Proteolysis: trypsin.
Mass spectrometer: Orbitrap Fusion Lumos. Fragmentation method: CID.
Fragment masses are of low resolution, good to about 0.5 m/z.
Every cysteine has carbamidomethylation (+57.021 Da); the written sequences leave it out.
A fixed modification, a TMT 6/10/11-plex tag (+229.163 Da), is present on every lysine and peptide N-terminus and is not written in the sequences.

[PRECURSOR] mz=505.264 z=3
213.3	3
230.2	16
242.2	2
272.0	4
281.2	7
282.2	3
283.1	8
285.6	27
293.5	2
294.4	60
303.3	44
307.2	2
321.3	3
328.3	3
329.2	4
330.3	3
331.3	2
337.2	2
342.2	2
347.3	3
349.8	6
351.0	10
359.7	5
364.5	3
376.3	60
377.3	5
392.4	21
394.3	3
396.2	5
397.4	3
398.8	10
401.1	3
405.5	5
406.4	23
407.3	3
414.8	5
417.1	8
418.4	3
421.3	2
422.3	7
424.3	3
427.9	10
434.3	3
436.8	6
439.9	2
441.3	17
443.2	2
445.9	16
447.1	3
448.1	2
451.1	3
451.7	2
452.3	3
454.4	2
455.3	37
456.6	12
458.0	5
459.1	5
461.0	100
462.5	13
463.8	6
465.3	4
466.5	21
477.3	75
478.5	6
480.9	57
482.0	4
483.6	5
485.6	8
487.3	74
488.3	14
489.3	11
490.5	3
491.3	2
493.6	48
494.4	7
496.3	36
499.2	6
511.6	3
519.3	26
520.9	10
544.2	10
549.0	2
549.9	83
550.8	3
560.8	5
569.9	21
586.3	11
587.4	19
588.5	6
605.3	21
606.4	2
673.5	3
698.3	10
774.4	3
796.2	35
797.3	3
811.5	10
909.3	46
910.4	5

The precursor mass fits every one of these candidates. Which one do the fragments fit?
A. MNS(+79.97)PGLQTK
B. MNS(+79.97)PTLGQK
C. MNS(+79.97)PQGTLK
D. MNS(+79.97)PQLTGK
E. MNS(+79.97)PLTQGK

Answer: A

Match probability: 98%
Ions assigned: 376.3 [y1], 477.3 [y2], 605.3 [y3], 303.3 [y3++], 796.2 [b5], 398.8 [b5++], 909.3 [b6], 455.3 [b6++], 519.3 [b7++], 569.9 [b8++], 587.4 [y3-H2O], 427.9 [y6-H2O++], 544.2 [b3-H3PO4], 698.3 [b5-H3PO4], 811.5 [b6-H3PO4], 406.4 [b6-H3PO4++], 377.3 [y1 M+1], 478.5 [y2 M+1], 588.5 [y3-H2O M+1], 606.4 [y3 M+1], 797.3 [b5 M+1], 910.4 [b6 M+1]